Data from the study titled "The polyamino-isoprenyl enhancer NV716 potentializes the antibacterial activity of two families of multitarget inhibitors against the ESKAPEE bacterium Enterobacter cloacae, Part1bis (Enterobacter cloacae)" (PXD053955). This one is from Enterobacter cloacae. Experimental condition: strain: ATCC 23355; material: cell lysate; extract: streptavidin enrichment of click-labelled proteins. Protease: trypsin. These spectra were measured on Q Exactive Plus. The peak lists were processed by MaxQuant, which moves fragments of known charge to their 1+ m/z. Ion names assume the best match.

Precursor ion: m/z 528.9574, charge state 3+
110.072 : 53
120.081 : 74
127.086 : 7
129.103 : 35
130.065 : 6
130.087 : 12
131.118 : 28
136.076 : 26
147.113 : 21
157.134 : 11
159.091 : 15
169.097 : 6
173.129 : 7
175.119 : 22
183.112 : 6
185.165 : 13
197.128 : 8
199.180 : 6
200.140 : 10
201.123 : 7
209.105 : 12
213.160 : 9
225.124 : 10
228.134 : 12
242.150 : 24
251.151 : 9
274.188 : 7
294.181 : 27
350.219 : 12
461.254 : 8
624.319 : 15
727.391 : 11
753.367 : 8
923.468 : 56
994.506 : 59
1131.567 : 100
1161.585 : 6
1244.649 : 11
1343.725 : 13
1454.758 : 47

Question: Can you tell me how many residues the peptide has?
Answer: Residues: 14.

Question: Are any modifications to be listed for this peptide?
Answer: Yes. Reportable: carbamidomethylation on C10.

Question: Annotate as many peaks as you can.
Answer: 147.113: y1+ | 294.181: y2+ | 624.319: y5+ | 753.367: y6+ | 923.468: y8+ | 994.506: y9+ | 1131.567: y10+ | 1244.649: y11+ | 1343.725: y12+ | 242.150: b2+ | 129.103: y1-H2O+ | 130.087: y1-NH3+ | 1454.758: y13-NH3+ | 727.391: y13-H2O++ | 225.124: b2-NH3+ | 1161.585: b11-NH3+ | 185.165: int(VI-CO) | 200.140: int(QV-CO) | 209.105: int(HA) | 213.160: int(VI) | 228.134: int(QV) | 251.151: int(IH) | 350.219: int(VIH) | 110.072: imm. H | 120.081: imm. F

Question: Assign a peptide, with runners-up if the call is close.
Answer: IQVIHAGLEC(+57.02)GLFK
Confidence: secure

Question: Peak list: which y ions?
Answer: y1, y2, y5, y6, y8, y9, y10, y11 and y12.

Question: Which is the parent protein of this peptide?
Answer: Cytosol non-specific dipeptidase (WP5S18C02_10140, A0A6S5JR56), residues 425 to 438 (other genes whose proteins hold it: 8).

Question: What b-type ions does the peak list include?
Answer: b2.